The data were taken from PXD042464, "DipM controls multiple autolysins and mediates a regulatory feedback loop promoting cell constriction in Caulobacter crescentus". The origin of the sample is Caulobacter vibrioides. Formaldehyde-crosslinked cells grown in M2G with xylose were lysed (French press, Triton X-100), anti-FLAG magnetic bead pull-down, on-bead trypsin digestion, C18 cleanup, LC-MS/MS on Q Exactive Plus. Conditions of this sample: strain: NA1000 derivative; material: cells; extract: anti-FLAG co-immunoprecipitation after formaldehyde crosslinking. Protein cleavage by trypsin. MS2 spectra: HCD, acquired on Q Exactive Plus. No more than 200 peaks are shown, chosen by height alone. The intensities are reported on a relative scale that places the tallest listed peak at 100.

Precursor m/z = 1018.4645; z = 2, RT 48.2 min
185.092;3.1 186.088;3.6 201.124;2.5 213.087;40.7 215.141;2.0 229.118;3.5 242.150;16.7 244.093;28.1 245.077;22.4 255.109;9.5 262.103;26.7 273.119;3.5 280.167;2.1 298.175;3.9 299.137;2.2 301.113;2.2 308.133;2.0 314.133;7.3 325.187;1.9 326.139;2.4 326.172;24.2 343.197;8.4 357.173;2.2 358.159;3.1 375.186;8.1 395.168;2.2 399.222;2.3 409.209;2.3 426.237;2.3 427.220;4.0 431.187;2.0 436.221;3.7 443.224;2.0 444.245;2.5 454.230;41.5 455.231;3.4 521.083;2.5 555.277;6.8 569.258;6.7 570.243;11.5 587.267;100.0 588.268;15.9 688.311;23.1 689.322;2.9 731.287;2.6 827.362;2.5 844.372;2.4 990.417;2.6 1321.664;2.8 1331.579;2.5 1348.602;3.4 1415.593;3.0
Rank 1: ANSASANDLYNNLTPDLQD
Certainty: 0.99
Molecular formula: C84H130N24O35; Error: +0.7 ppm; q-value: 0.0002; Measured neutral mass: 2034.914 Da; Cleavage: one end was not made by the enzyme
Fragment matches: 587.267 = y5; 454.230 = internal PDLQ; 213.087 = internal PD; 244.093 = y2-H2O; 262.103 = y2; 326.172 = internal PDL; 688.311 = y6; 245.077 = y2-NH3; 242.150 = internal LQ; 588.268 = y5 iso1; 570.243 = y5-NH3; 255.109 = b3-H2O; 375.186 = y3; 314.133 = internal TPD; 569.258 = y5-H2O; 427.220 = internal LTPD; 186.088 = b2; 273.119 = b3; 229.118 = internal DL; 1348.602 = b13; 455.231 = internal PDLQ iso1; 358.159 = y3-NH3; 185.092 = internal PD-CO; 731.287 = b8; 990.417 = b10-NH3; 827.362 = b9-NH3; 1331.579 = b13-NH3; 201.124 = internal DL-CO; 326.139 = b4-H2O; 844.372 = b9; 301.113 = internal AND; 357.173 = y3-H2O; 443.224 = internal NNLT; 431.187 = b5